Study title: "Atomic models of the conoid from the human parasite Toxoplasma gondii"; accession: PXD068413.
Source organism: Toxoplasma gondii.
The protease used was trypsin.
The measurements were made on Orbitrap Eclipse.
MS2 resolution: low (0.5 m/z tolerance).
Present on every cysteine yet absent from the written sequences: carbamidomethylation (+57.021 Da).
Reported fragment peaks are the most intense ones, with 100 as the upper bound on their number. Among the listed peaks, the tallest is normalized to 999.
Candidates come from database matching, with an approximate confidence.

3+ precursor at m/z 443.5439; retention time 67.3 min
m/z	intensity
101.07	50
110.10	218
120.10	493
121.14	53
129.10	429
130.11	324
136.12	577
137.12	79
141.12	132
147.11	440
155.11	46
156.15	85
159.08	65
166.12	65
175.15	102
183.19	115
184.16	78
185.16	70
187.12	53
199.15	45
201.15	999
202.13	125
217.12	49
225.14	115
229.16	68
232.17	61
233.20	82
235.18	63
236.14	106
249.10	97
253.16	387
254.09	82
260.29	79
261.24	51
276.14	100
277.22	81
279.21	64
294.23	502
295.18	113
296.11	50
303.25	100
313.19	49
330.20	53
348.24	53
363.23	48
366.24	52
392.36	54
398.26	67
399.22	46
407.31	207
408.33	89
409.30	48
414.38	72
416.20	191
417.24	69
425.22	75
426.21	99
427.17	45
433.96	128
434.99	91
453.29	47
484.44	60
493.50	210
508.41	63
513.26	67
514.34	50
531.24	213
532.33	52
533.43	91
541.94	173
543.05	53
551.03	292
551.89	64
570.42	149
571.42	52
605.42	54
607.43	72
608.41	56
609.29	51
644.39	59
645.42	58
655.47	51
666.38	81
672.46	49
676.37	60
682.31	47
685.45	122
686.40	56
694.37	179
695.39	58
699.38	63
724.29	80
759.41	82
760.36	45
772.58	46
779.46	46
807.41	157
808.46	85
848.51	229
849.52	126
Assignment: DLDHYDYLFK (confident)
Mods: none
Molecular formula: C63H85N13O19
Matched intensity: 46%
Bond coverage: 9 of 9
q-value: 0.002
From protein: Ras family protein (TGME49_257340, A0A125YZS9)
Organism: Toxoplasma gondii
Neutral mass: 1327.610 Da
Ion assignments:
147.11 → y1
294.23 → y2
407.31 → y3
570.42 → y4
685.45 → y5
848.51 → y6
493.50 → y7^2+
551.03 → y8^2+
607.43 → y9^2+
229.16 → b2
644.39 → b5
759.41 → b6
129.10 → y1-18
541.94 → y8-18^2+
201.15 → a2
110.10 → imm H
120.10 → imm F
136.12 → imm Y
571.42 → y4 isotope
686.40 → y5 isotope
760.36 → b6 isotope
849.52 → y6 isotope